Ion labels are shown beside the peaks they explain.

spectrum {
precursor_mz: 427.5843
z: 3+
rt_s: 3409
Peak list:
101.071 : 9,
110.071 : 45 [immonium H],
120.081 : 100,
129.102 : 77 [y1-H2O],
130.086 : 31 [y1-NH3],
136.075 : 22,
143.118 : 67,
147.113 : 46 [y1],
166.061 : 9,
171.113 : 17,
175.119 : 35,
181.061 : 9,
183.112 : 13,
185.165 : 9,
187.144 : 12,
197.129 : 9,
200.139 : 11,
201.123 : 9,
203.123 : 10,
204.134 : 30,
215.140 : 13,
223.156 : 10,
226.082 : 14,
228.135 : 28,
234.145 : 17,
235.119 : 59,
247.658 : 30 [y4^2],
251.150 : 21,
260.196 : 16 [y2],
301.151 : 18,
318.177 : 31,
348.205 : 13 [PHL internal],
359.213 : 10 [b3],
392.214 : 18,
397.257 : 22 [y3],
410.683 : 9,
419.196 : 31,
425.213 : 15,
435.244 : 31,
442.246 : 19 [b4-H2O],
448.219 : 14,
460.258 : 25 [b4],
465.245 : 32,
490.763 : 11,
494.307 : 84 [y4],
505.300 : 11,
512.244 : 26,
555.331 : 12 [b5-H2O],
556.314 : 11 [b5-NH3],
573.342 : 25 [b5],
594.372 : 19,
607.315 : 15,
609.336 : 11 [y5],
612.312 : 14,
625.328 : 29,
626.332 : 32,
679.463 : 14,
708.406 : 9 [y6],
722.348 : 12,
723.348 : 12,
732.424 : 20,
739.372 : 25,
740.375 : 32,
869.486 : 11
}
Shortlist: {"KMVTIVDPHLK": 0.99}
Mods: none; Chemical formula: C58H101N15O15S; Theoretical neutral mass: 1279.7322 Da; Explained intensity: 32%; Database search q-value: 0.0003; Protein: Glycoside hydrolase family 31 TIM barrel domain-containing protein (DPMN_094359, A0A9D4L4M4); Stretches of unproven order: K1-V3

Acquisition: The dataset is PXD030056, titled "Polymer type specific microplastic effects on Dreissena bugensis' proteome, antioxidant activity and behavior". The sample material stems from Dreissena rostriformis bugensis. Sample conditions: material: digestive gland. The digesting enzyme was trypsin. MS/MS acquired on Q Exactive HF-X.